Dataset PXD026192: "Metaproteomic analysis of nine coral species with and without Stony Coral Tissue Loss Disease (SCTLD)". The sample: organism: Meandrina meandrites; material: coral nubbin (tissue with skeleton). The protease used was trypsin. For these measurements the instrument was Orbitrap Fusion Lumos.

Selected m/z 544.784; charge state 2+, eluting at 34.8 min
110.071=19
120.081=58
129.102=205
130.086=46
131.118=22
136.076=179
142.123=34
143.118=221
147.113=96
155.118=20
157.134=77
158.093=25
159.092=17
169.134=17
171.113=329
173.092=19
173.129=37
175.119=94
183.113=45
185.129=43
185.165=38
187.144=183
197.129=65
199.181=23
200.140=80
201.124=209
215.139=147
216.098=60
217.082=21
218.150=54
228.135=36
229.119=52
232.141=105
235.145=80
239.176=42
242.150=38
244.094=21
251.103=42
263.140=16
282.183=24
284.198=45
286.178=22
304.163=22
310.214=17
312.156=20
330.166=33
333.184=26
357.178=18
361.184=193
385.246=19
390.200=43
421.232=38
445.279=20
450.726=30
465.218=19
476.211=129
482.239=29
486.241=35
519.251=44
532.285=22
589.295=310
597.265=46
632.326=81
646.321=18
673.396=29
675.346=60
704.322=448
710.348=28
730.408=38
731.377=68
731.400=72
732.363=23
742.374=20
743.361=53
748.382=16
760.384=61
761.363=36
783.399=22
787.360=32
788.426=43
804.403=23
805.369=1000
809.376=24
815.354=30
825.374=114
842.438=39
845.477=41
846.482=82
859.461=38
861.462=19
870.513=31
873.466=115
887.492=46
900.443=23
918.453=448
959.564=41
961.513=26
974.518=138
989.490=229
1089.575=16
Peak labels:
ion	m/z
a2	143.118
internal AI-CO	157.134
y1-NH3	158.093
b2	171.113
y1	175.119
internal AI	185.129
internal IT-CO	187.144
internal IT-H2O	197.129
internal DI-CO	201.124
internal IT	215.139
internal TD	217.082
internal DI	229.119
y2	232.141
b3	284.198
internal AIT	286.178
internal ITD-H2O	312.156
internal ITD	330.166
y3	361.184
b4	385.246
y8-H2O++	450.726
y4	476.211
y9-H2O++	486.241
y5	589.295
y6	704.322
y7-H2O	787.360
y7	805.369
y8-H2O	900.443
y8	918.453
y9	989.490
ID: VAITDIDEGR
How sure: 0.99
Mods: none
Theoretical neutral mass: 1087.5510 Da
Intensity explained: 59%
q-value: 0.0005
Order taken from the database: none